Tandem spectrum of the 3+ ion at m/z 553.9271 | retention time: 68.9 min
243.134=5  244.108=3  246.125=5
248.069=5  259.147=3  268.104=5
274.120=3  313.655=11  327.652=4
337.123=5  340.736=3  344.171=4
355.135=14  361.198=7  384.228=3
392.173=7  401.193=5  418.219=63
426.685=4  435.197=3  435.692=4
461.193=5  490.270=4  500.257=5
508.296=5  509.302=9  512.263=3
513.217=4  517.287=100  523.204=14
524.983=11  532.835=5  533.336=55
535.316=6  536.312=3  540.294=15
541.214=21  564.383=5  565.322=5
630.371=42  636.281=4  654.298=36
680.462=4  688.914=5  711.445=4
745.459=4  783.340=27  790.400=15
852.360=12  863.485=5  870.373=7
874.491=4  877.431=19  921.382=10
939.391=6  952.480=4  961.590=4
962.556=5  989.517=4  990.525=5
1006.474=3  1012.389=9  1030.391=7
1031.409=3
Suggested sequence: (+43.01)-SHSWLESC(+57.02)IVGWR
Reliability: firm, 99%
Precursor mass error: -1.7 ppm | Matched intensity: 67% | Source protein: Mannose-1-phosphate guanylyltransferase catalytic subunit beta (GMPPB, Q9Y5P6) | Position in protein: 299-311 | Precursor neutral mass: 1658.759 Da | Order not fixed by the main ion series: S1-H2, W12-R13
Peaks accounted for: 361.198 y2, 418.219 y3, 517.287 y4, 259.147 y4^2+, 630.371 y5, 790.400 y6, 877.431 y7, 1006.474 y8, 268.104 b2, 355.135 b3, 541.214 b4, 654.298 b5, 327.652 b5^2+, 783.340 b6, 392.173 b6^2+, 870.373 b7, 435.692 b7^2+, 344.171 y2-NH3, 401.193 y3-NH3, 500.257 y4-NH3, 337.123 b3-H2O, 523.204 b4-H2O, 852.360 b7-H2O, 426.685 b7-H2O^2+, 1012.389 b8-H2O, 513.217 a4, 243.134 internal-LE, 244.108 internal-GW, 246.125 internal-SW-CO, 248.069 internal-SC(+57.02), 274.120 internal-SW

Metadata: This one is from Homo sapiens. Sample details: strain: BT-474; material: cultured breast cancer cells; extract: full proteome, hydrophilic strong anion exchange fractionation; fraction: 18. Peptides were generated by digestion with trypsin. The technique used to fragment the peptides was HCD.